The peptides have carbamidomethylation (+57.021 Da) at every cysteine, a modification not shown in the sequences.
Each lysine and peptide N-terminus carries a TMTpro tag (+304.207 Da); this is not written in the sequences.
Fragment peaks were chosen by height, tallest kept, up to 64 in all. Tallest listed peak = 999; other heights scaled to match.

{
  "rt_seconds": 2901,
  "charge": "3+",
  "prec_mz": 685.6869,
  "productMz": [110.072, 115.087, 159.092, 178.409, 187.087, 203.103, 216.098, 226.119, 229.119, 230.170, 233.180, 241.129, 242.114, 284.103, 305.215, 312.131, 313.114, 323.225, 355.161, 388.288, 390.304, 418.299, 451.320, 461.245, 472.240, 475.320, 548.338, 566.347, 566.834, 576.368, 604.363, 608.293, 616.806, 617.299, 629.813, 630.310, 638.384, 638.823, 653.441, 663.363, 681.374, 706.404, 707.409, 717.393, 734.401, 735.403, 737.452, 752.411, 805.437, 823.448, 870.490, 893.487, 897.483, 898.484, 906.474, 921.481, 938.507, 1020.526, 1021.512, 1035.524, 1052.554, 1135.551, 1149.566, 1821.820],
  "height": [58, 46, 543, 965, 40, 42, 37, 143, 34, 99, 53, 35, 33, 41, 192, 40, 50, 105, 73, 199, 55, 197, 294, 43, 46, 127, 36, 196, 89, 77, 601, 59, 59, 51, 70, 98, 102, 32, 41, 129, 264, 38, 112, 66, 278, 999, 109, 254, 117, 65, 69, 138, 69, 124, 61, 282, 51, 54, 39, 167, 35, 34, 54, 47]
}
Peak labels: 451.320: y1, 566.347: y2, 681.374: y3, 752.411: y4, 823.448: y5, 1020.526: y7, 418.299: b1, 475.320: b2, 604.363: b3, 735.403: b4, 921.481: b5, 1035.524: b6, 1149.566: b7, 548.338: y2-H2O, 663.363: y3-H2O, 734.401: y4-H2O, 805.437: y5-H2O, 717.393: b4-H2O, 390.304: a1, 576.368: a3, 707.409: a4, 893.487: a5, 226.119: internal-T[-18.0106]AA, 312.131: internal-NNT[-18.0106], 159.092: imm(W), 305.215: whole tag
Putative IDs:
1. LGEMWNNT[-18.0106]AADDK (confidence 90%)
Mods: dehydration on T8; Chemical formula: C77[13C]14H141N19[15N]4O28S; Theoretical neutral mass: 2054.0388 Da; Share of listed intensity explained: 63%; Backbone bonds with an ion: 12 of 12; Precursor neutral mass: 2054.039 Da

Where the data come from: Sampled organism(s): Homo sapiens. Sample details: strain: HCT116; material: cell lysate; extract: soluble fraction after 48-58 °C heat gradient; multiplexed treatments: water control, O-acetyl-ADP-ribose, ADP-ribose, nicotinamide, NAD, AMP (1 mM each). The digestion used trypsin. Instrument: Orbitrap Fusion Lumos (fragmentation by HCD).